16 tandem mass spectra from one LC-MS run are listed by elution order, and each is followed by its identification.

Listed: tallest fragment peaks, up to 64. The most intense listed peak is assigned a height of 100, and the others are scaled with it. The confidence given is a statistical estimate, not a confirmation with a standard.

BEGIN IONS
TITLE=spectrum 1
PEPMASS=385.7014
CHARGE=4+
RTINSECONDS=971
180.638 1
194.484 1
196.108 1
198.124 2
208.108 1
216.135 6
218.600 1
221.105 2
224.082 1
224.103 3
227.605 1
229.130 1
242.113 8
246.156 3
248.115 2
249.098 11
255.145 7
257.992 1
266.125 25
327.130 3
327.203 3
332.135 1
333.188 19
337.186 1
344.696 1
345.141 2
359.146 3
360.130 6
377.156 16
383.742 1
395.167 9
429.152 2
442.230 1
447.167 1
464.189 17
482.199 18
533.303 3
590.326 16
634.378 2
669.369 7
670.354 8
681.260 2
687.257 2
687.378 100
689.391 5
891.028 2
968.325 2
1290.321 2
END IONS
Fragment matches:
- 246.16: y(2)
- 333.19: y(3)
- 533.30: y(5)
- 590.33: y(6)
- 687.38: y(7)
- 266.13: b(2)
- 395.17: b(3)
- 482.20: b(4)
- 229.13: y(2)-NH3
- 669.37: y(7)-H2O
- 670.35: y(7)-NH3
- 248.12: b(2)-H2O
- 249.10: b(2)-NH3
- 377.16: b(3)-H2O
- 464.19: b(4)-H2O
- 198.12: internal-SK-H2O
- 216.14: internal-SK
- 224.10: internal-PGS-H2O
- 242.11: internal-PGS
- 327.13: internal-QES-H2O
- 345.14: internal-QES
- 442.23: internal-PGSLS
Shortlist: {"HQESVGSKPGSLSAR": "99%"}
Modified residues: none
Bond coverage: 8 of 14

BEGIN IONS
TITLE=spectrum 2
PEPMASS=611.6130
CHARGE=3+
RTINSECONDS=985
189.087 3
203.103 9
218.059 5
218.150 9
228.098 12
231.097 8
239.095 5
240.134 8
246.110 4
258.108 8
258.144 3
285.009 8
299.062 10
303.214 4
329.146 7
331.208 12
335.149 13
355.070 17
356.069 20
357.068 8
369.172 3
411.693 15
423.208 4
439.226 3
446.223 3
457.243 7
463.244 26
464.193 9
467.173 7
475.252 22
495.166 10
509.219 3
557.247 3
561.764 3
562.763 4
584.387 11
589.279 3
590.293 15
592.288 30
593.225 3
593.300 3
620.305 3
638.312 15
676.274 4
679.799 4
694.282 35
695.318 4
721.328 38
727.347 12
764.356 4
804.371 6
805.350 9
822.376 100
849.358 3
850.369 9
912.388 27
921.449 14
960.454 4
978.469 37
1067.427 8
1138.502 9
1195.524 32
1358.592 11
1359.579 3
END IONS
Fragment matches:
- 303.21: y(2)
- 463.24: y(3)
- 592.29: y(4)
- 721.33: y(5)
- 822.38: y(6)
- 411.69: y(6) 2+
- 921.45: y(7)
- 978.47: y(8)
- 1138.50: y(9)
- 1195.52: y(10)
- 1358.59: y(11)
- 679.80: y(11) 2+
- 475.25: b(5)
- 638.31: b(6)
- 912.39: b(9)
- 446.22: y(3)-NH3
- 804.37: y(6)-H2O
- 805.35: y(6)-NH3
- 960.45: y(8)-H2O
- 457.24: b(5)-H2O
- 620.31: b(6)-H2O
- 189.09: internal-TS
- 203.10: internal-TE-CO
- 218.06: internal-GC[Carbamidomethyl]
- 228.10: internal-SSA-H2O
- 231.10: internal-TE
- 240.13: internal-GVT-H2O
- 246.11: internal-SSA
- 258.14: internal-GVT
Shortlist: {"KTSSAYGC[Carbamidomethyl]GVTEEC[Carbamidomethyl]RK": "99%"}
Modified residues: carbamidomethylation on C8 and carbamidomethylation on C14
Bond coverage: 10 of 15

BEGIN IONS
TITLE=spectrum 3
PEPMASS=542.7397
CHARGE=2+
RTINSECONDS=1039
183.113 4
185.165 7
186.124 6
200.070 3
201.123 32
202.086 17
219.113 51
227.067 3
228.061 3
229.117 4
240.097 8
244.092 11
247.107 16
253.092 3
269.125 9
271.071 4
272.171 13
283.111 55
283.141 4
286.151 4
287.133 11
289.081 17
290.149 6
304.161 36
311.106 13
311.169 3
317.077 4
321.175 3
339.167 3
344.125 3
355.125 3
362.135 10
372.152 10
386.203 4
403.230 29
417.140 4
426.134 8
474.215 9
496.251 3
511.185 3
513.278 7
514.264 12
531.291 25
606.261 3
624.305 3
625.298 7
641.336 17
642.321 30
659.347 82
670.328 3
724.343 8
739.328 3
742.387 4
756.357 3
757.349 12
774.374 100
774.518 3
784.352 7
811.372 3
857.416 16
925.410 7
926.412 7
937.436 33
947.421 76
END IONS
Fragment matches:
- 304.16: y(2)
- 403.23: y(3)
- 531.29: y(4)
- 659.35: y(5)
- 774.37: y(6)
- 937.44: y(7)
- 311.11: b(2)
- 426.13: b(3)
- 286.15: y(2)-H2O
- 287.13: y(2)-NH3
- 386.20: y(3)-NH3
- 513.28: y(4)-H2O
- 514.26: y(4)-NH3
- 641.34: y(5)-H2O
- 642.32: y(5)-NH3
- 321.18: y(5)-H2O 2+
- 756.36: y(6)-H2O
- 757.35: y(6)-NH3
- 247.11: b(2)-CH4SO
- 362.14: b(3)-CH4SO
- 283.11: a(2)
- 201.12: internal-VE-CO
- 229.12: internal-VE
- 244.09: internal-DQ
- 372.15: internal-DQQ
Shortlist: {"M[Oxidation]YDQQVER": "99%"}
Modified residues: oxidation on M1
Bond coverage: 6 of 7

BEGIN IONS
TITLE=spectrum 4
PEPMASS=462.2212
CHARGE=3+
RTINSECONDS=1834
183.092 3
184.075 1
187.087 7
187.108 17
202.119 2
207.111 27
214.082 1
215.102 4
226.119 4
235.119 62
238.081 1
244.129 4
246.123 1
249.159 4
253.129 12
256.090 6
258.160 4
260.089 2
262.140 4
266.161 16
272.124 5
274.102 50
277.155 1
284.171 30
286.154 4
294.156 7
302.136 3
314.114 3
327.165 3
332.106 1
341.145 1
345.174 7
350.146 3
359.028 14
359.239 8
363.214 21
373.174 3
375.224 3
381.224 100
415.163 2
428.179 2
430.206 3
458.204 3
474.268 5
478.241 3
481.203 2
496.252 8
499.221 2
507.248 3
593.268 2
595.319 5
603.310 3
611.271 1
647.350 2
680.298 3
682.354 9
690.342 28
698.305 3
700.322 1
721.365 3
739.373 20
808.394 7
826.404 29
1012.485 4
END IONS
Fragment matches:
- 284.17: y(2)
- 381.22: y(3)
- 496.25: y(4)
- 595.32: y(5)
- 682.35: y(6)
- 739.37: y(7)
- 826.40: y(8)
- 1012.49: y(9)
- 274.10: b(3)
- 373.17: b(4)
- 266.16: y(2)-H2O
- 363.21: y(3)-H2O
- 478.24: y(4)-H2O
- 721.37: y(7)-H2O
- 808.39: y(8)-H2O
- 256.09: b(3)-H2O
- 345.17: a(4)
- 187.11: internal-SV
- 215.10: internal-DV
- 226.12: internal-GSV-H2O
- 235.12: internal-PH
- 244.13: internal-GSV
- 258.16: internal-VW-CO
- 272.12: internal-GDV
- 286.15: internal-VW
- 302.14: internal-SVD
- 350.15: internal-DPH
- 430.21: internal-VWSG
- 458.20: internal-GDVW
Shortlist: {"TGDVWSGSVDPHK": "99%"}
Modified residues: none
Bond coverage: 9 of 12

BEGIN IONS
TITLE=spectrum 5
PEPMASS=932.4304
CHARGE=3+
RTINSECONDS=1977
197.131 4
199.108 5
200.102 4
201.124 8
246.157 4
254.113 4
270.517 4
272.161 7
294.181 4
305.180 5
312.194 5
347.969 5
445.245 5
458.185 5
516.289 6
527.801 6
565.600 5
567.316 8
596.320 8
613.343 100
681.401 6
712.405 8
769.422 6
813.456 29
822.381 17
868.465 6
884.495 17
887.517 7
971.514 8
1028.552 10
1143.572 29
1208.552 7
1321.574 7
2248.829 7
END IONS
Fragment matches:
- 246.16: y(2)
- 516.29: y(5)
- 613.34: y(6)
- 712.41: y(7)
- 813.46: y(8)
- 884.50: y(9)
- 971.51: y(10)
- 1028.55: y(11)
- 1143.57: y(12)
- 201.12: b(2)
- 272.16: b(3)
- 596.32: y(6)-NH3
- 197.13: internal-VP
- 200.10: internal-AQ
- 458.19: internal-PSSAD
Shortlist: {"SLATQSSSSSPSSADC[Carbamidomethyl]VDGSATVPAAQAR": "90%"}
Modified residues: carbamidomethylation on C16
Bond coverage: 11 of 28

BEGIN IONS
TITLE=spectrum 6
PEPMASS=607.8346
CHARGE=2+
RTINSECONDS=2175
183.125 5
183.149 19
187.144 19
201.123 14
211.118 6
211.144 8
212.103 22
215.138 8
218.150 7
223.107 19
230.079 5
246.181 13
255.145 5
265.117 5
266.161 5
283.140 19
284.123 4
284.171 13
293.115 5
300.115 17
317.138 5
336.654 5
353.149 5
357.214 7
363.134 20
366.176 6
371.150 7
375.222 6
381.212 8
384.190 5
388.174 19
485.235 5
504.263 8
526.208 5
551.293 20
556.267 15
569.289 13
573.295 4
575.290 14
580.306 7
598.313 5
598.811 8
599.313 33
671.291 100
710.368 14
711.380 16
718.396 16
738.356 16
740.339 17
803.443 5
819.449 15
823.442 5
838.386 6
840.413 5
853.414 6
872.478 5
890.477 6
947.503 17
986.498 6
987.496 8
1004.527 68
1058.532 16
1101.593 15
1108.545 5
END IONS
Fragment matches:
- 246.18: y(2)
- 375.22: y(3)
- 504.26: y(4)
- 718.40: y(6)
- 819.45: y(7)
- 890.48: y(8)
- 947.50: y(9)
- 1004.53: y(10)
- 1101.59: y(11)
- 551.29: y(11) 2+
- 211.14: b(2)
- 598.31: b(7)
- 357.21: y(3)-H2O
- 872.48: y(8)-H2O
- 986.50: y(10)-H2O
- 987.50: y(10)-NH3
- 580.31: b(7)-H2O
- 183.15: a(2)
- 599.31: prec-NH3 2+
- 212.10: internal-PGG
- 283.14: internal-PGGA
- 384.19: internal-PGGAT
- 485.24: internal-PGGATT
Shortlist: {"IPGGATTLEEVK": "99%"}
Modified residues: none
Bond coverage: 10 of 11

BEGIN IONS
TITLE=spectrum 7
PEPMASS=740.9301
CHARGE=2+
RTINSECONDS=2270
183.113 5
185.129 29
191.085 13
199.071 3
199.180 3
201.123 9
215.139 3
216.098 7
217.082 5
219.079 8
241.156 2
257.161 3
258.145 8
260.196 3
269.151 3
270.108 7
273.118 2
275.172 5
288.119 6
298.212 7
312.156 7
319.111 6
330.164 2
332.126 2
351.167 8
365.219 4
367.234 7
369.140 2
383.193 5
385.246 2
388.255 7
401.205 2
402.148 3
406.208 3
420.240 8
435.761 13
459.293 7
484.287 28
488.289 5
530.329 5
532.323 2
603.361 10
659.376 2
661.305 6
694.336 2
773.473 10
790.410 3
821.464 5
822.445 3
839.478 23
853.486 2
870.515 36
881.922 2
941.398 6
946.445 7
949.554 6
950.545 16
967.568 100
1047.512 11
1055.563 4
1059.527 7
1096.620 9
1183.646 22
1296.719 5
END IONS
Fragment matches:
- 532.32: y(4)
- 603.36: y(5)
- 773.47: y(7)
- 870.52: y(8)
- 435.76: y(8) 2+
- 967.57: y(9)
- 484.29: y(9) 2+
- 1096.62: y(10)
- 1183.65: y(11)
- 1296.72: y(12)
- 185.13: b(2)
- 298.21: b(3)
- 385.25: b(4)
- 949.55: b(10)
- 853.49: y(8)-NH3
- 950.55: y(9)-NH3
- 367.23: b(4)-H2O
- 183.11: internal-LS-H2O
- 199.07: internal-SE-H2O
- 201.12: internal-LS
- 217.08: internal-SE
- 312.16: internal-LSE-H2O
- 330.16: internal-LSE
- 365.22: internal-PPGI
Shortlist: {"ALLSEPPGIATQRK": "95%"}
Modified residues: none
Bond coverage: 8 of 13
Probable co-eluting peptide: SMSQGAEMEAALQK (2+, m/z 740.84): b(2) 219.08, y(2) 275.17, y(3) 388.26, y(4) 459.29, y(5) 530.33, y(6) 659.38, y(7) 790.41, y(10) 1047.51

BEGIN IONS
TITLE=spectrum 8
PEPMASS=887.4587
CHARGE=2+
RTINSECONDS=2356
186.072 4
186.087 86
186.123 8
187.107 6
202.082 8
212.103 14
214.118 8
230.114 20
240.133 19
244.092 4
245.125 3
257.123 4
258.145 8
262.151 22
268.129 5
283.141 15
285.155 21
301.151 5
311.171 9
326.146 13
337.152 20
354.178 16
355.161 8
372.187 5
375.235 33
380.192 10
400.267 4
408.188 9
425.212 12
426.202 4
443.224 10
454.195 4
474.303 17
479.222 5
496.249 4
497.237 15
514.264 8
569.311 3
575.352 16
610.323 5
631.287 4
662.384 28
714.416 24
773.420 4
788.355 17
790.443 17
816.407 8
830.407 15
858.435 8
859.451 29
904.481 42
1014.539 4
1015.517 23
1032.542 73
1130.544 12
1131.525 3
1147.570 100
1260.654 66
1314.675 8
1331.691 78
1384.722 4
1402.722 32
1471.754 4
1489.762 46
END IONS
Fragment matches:
- 262.15: y(2)
- 375.24: y(3)
- 474.30: y(4)
- 575.35: y(5)
- 662.38: y(6)
- 790.44: y(7)
- 904.48: y(8)
- 1032.54: y(9)
- 1147.57: y(10)
- 1260.65: y(11)
- 1331.69: y(12)
- 1402.72: y(13)
- 1489.76: y(14)
- 186.09: b(2)
- 285.16: b(3)
- 372.19: b(4)
- 443.22: b(5)
- 514.26: b(6)
- 245.13: y(2)-NH3
- 773.42: y(7)-NH3
- 1014.54: y(9)-H2O
- 1015.52: y(9)-NH3
- 1130.54: y(10)-NH3
- 1314.68: y(12)-NH3
- 1384.72: y(13)-H2O
- 1471.75: y(14)-H2O
- 268.13: b(3)-NH3
- 354.18: b(4)-H2O
- 355.16: b(4)-NH3
- 425.21: b(5)-H2O
- 426.20: b(5)-NH3
- 496.25: b(6)-H2O
- 497.24: b(6)-NH3
- 610.32: b(7)-NH3
- 186.12: internal-NV-CO
- 187.11: internal-VS
- 212.10: internal-SAA-H2O
- 214.12: internal-NV
- 230.11: internal-SAA
- 240.13: internal-VSA-H2O
- 244.09: internal-DQ
- 258.15: internal-VSA
- 283.14: internal-NVS-H2O
- 301.15: internal-NVS
Shortlist: {"ANVSAALDQNQSTVLSR": "98%"}
Modified residues: none
Bond coverage: 14 of 16

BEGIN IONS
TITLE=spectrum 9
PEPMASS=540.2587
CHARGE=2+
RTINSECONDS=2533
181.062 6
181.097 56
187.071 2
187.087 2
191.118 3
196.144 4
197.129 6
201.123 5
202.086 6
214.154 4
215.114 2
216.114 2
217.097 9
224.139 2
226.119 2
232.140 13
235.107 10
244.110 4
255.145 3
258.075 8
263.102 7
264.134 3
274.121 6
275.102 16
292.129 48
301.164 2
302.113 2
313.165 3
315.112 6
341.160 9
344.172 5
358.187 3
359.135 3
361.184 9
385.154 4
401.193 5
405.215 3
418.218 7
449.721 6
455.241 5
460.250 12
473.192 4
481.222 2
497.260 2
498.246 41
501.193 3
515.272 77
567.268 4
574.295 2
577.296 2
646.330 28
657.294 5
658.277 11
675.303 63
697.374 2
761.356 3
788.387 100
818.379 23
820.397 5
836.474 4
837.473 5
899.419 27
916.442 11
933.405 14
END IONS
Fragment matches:
- 418.22: y(3)
- 515.27: y(4)
- 675.30: y(5)
- 788.39: y(6)
- 916.44: y(7)
- 292.13: b(2)
- 405.22: b(3)
- 344.17: y(2)-NH3
- 401.19: y(3)-NH3
- 497.26: y(4)-H2O
- 498.25: y(4)-NH3
- 658.28: y(5)-NH3
- 899.42: y(7)-NH3
- 274.12: b(2)-H2O
- 275.10: b(2)-NH3
- 264.13: a(2)
- 216.11: internal-GW-CO
- 244.11: internal-GW
- 315.11: internal-C[Carbamidomethyl]PG
- 341.16: internal-PGW
- 501.19: internal-C[Carbamidomethyl]PGW
Shortlist: {"YQIC[Carbamidomethyl]PGWR": "99%"}
Modified residues: carbamidomethylation on C4
Bond coverage: 5 of 7
Probable co-eluting peptide: FDGDWVEGR (2+, m/z 540.74): y(2) 232.14, b(2) 263.10, y(3) 361.18, y(4) 460.25, y(5) 646.33, y(6) 761.36, y(7) 818.38, y(8) 933.41

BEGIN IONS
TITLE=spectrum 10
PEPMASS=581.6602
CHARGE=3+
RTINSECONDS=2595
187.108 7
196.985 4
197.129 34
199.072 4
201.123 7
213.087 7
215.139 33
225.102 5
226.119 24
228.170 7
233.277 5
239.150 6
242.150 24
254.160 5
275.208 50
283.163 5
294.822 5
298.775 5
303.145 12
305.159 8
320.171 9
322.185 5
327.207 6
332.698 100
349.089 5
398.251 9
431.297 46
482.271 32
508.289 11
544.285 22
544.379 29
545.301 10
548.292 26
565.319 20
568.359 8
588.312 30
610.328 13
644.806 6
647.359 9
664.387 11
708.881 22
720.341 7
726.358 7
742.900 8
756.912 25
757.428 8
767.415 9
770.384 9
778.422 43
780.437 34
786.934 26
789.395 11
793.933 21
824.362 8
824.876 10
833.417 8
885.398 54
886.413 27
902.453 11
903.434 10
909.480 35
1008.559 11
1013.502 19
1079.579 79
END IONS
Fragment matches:
- 565.32: y(4)
- 283.16: y(4) 2+
- 664.39: y(5)
- 332.70: y(5) 2+
- 482.27: y(8) 2+
- 588.31: y(10) 2+
- 786.93: y(14) 2+
- 242.15: b(3)
- 568.36: b(6)
- 780.44: b(8)
- 1079.58: b(11)
- 548.29: y(4)-NH3
- 647.36: y(5)-NH3
- 833.42: y(7)-NH3
- 742.90: y(13)-NH3 2+
- 778.42: y(14)-NH3 2+
- 398.25: internal-AAVR
Shortlist: {"AVAAVRPDLADVSFRR": "90%"}
Modified residues: none
Bond coverage: 6 of 15

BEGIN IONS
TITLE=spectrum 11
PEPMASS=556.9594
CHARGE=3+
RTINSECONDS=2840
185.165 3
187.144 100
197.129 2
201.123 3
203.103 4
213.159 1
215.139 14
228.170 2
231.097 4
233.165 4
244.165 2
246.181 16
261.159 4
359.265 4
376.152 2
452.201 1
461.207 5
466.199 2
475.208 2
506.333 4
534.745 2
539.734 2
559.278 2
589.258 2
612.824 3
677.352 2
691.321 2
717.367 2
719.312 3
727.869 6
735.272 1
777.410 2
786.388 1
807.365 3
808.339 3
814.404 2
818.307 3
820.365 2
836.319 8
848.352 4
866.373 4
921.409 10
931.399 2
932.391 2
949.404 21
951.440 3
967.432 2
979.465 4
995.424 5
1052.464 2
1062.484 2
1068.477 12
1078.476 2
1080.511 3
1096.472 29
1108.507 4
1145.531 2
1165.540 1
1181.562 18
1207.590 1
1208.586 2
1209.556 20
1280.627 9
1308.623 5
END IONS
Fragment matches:
- 246.18: y(2)
- 359.27: y(3)
- 506.33: y(4)
- 612.82: y(10) 2+
- 727.87: y(12) 2+
- 215.14: b(2)
- 228.17: y(2)-H2O
- 197.13: b(2)-H2O
- 1145.53: b(10)-H2O
- 187.14: a(2)
Shortlist: {"TLTESDRC[Carbamidomethyl]SIFLVK": "90%"}
Modified residues: carbamidomethylation on C8
Bond coverage: 5 of 13

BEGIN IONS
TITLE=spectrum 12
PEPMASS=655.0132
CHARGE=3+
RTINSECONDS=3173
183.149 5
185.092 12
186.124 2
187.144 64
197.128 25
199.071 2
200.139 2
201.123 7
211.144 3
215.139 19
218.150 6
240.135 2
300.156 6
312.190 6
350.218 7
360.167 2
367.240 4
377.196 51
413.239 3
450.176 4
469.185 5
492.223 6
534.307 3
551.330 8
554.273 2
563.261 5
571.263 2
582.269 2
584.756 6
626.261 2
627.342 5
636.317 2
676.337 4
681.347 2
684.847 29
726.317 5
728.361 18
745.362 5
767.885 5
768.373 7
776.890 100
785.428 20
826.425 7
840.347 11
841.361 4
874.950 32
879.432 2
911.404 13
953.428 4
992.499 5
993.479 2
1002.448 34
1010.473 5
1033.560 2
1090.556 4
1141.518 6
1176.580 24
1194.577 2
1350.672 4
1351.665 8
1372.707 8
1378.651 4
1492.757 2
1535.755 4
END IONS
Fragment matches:
- 377.20: y(3)
- 492.22: y(4)
- 745.36: y(7)
- 1002.45: y(9)
- 636.32: y(11) 2+
- 684.85: y(12) 2+
- 728.36: y(13) 2+
- 776.89: y(14) 2+
- 826.43: y(15) 2+
- 874.95: y(16) 2+
- 215.14: b(2)
- 312.19: b(3)
- 360.17: y(3)-NH3
- 1141.52: y(10)-NH3
- 571.26: y(10)-NH3 2+
- 1350.67: y(12)-H2O
- 1351.67: y(12)-NH3
- 676.34: y(12)-NH3 2+
- 1535.76: y(14)-NH3
- 767.89: y(14)-H2O 2+
- 768.37: y(14)-NH3 2+
- 197.13: b(2)-H2O
- 187.14: a(2)
- 183.15: internal-LP-CO
- 185.09: internal-PS
- 211.14: internal-LP
- 551.33: internal-PSPLR
- 626.26: internal-PC[Carbamidomethyl]GPVD
- 681.35: internal-PLRPC[Carbamidomethyl]G
Shortlist: {"TLPVPSPLRPC[Carbamidomethyl]GPVDMAR": "99%"}
Modified residues: carbamidomethylation on C11
Bond coverage: 10 of 17

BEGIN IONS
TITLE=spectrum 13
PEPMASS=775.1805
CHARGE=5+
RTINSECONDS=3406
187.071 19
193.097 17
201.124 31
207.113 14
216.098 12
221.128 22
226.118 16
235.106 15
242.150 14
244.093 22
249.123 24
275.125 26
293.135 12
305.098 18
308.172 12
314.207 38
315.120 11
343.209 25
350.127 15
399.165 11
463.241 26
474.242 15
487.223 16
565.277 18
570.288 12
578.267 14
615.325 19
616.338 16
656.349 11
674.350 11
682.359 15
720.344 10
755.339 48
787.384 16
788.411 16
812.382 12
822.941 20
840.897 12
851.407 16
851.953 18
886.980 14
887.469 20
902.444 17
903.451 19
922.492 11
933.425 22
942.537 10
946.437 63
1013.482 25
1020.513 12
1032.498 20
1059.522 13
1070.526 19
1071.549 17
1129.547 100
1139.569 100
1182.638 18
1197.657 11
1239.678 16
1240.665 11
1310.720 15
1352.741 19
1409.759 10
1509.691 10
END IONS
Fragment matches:
- 293.14: y(2)
- 463.24: y(4)
- 578.27: y(5)
- 902.44: y(9)
- 1070.53: y(11)
- 682.36: y(13) 2+
- 822.94: y(16) 2+
- 886.98: y(18) 2+
- 922.49: y(19) 2+
- 788.41: y(24) 3+
- 216.10: b(2)
- 487.22: b(4)
- 615.33: b(5)
- 1013.48: b(8)
- 1509.69: b(12)
- 755.34: b(12) 2+
- 933.43: b(16) 2+
- 275.13: y(2)-H2O
- 787.38: y(8)-H2O
- 226.12: internal-AGP
- 244.09: internal-GEG
- 308.17: internal-LGH
- 399.17: internal-PWD
- 903.45: y(9) isotope
Shortlist: {"SQDRKPWDFSFDIGEGYAAGPAIHRPAPGAVDLGHH": "90%"}
Modified residues: none
Bond coverage: 15 of 35

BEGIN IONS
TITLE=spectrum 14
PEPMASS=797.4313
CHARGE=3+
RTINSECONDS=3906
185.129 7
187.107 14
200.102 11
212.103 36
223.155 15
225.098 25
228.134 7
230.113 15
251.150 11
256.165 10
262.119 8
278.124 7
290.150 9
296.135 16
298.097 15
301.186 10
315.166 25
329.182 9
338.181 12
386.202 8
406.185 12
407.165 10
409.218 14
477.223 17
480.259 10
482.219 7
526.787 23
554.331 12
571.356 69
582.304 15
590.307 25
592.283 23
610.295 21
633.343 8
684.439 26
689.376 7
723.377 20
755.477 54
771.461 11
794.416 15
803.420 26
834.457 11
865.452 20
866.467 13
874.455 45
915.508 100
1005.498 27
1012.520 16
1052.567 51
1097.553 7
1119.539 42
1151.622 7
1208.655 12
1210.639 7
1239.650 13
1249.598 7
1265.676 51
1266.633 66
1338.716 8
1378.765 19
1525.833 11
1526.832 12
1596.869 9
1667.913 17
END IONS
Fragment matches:
- 571.36: y(5)
- 684.44: y(6)
- 755.48: y(7)
- 915.51: y(8)
- 1052.57: y(9)
- 526.79: y(9) 2+
- 1208.66: y(11)
- 1265.68: y(12)
- 633.34: y(12) 2+
- 1378.77: y(13)
- 1525.83: y(14)
- 1596.87: y(15)
- 1667.91: y(16)
- 834.46: y(16) 2+
- 187.11: b(2)
- 315.17: b(3)
- 386.20: b(4)
- 610.30: b(6)
- 723.38: b(7)
- 794.42: b(8)
- 865.45: b(9)
- 1012.52: b(10)
- 1239.65: b(13)
- 1338.72: b(14)
- 554.33: y(5)-NH3
- 592.28: b(6)-H2O
- 185.13: internal-IA
- 200.10: internal-QA
- 223.16: internal-HI-CO
- 225.10: internal-SH
- 228.13: internal-VQ
- 251.15: internal-HI
- 256.17: internal-IAA
- 278.12: internal-ASH-H2O
- 290.15: internal-AAF
- 296.14: internal-ASH
- 298.10: internal-HC[Carbamidomethyl]
- 338.18: internal-SHI
- 409.22: internal-ASHI
- 482.22: internal-HC[Carbamidomethyl]AL
- 1526.83: y(14) isotope
Shortlist: {"SVQASHIAAFLGGVHC[Carbamidomethyl]ALPSLVR": "99%"}
Modified residues: carbamidomethylation on C16
Bond coverage: 16 of 22

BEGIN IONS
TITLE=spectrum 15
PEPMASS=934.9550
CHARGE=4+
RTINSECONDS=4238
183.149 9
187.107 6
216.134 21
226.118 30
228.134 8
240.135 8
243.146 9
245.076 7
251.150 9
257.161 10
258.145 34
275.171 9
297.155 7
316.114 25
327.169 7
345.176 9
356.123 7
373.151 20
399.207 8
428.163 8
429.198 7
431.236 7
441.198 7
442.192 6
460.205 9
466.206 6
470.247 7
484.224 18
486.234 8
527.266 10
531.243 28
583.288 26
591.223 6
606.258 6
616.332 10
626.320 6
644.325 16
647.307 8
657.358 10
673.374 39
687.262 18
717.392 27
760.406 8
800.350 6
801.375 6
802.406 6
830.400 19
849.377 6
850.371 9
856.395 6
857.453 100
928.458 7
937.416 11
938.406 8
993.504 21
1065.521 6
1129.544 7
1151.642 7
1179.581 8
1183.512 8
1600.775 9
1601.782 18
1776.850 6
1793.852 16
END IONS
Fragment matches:
- 275.17: y(2)
- 673.37: y(6)
- 760.41: y(7)
- 857.45: y(8)
- 1793.85: y(16)
- 216.13: b(2)
- 345.18: b(3)
- 460.21: b(4)
- 531.24: b(5)
- 644.33: b(6)
- 830.40: b(7)
- 1129.54: b(10)
- 257.16: y(2)-H2O
- 258.15: y(2)-NH3
- 1776.85: y(16)-NH3
- 327.17: b(3)-H2O
- 442.19: b(4)-H2O
- 626.32: b(6)-H2O
- 616.33: a(6)
- 802.41: a(7)
- 187.11: internal-SV
- 228.13: internal-VQ
- 243.15: internal-NK
- 245.08: internal-ED
- 251.15: internal-LH
- 316.11: internal-EDA
- 373.15: internal-WGE
- 399.21: internal-PMAV
- 429.20: internal-EDAI
- 441.20: internal-PLDD
- 484.22: internal-PSPMA
- 486.23: internal-DAIW
- 527.27: internal-PMAVQ
- 583.29: internal-PSPMAV
- 687.26: internal-PLDDMD
Shortlist: {"SKEDAIWGEISVEWANKPLDDMDLHPSPMAVQK": "90%"}
Modified residues: none
Bond coverage: 12 of 32

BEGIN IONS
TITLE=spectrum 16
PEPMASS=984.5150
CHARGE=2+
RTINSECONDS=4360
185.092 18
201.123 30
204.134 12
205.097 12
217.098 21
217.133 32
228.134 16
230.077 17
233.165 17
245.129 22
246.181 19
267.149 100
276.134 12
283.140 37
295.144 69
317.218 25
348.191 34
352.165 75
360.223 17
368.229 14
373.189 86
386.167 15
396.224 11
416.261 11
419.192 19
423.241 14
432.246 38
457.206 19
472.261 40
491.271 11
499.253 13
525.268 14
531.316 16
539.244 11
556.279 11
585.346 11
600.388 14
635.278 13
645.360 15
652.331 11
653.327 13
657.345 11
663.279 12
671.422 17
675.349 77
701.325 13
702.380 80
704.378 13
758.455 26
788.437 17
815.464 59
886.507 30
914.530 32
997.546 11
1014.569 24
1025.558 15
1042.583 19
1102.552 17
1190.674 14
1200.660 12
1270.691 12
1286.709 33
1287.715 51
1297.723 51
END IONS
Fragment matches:
- 204.13: y(2)
- 360.22: y(4)
- 675.35: y(7)
- 788.44: y(8)
- 1102.55: y(11)
- 201.12: b(2)
- 348.19: b(3)
- 657.35: y(7)-H2O
Shortlist: {"SLFIEYLNAELPSMGVGK": "90%"}
Modified residues: none
Bond coverage: 7 of 17

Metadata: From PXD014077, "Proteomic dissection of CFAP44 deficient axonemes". The sample material stems from Leishmania mexicana MHOM/GT/2001/U1103. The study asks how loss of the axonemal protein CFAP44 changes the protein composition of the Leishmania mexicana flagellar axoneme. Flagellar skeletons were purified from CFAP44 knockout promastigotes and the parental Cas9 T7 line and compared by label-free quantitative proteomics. Sample details: strain: MHOM/GT/2001/U1103 Cas9 T7; material: flagellar skeletons (axonemes) of promastigotes; genotype: parental (Cas9 T7); extract: detergent- and salt-insoluble flagellar skeleton fraction. The sample was digested using trypsin. Mass spectrometer: Q Exactive. Fragmentation method: HCD.